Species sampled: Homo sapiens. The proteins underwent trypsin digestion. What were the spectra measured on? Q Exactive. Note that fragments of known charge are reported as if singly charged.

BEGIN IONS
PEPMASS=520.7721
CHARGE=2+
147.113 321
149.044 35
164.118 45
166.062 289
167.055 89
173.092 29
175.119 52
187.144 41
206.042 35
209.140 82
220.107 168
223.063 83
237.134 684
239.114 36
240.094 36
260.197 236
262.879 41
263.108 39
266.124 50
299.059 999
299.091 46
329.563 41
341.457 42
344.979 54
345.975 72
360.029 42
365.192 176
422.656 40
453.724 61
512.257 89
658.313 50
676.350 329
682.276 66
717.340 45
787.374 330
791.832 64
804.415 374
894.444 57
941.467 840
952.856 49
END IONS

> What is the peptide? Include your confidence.
VHQGETELK (confidence 99%)

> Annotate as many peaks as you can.
ion	m/z
y8	941.47
b2	237.13
y7	804.42
y7-NH3	787.37
y6	676.35
y1	147.11
y2	260.20
b3	365.19
precursor-NH3^2+	512.26
a2	209.14
HQ internal	266.12

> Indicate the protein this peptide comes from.
Glutamate-rich WD repeat-containing protein 1 (GRWD1, Q9BQ67), residues 410 to 418.

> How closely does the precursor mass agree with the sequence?
The calculated m/z is 520.7722, so the error is -0.2 ppm.

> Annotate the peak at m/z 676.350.
Identity of m/z 676.350: y6 - the last 6 residues (GETELK), charge 1+.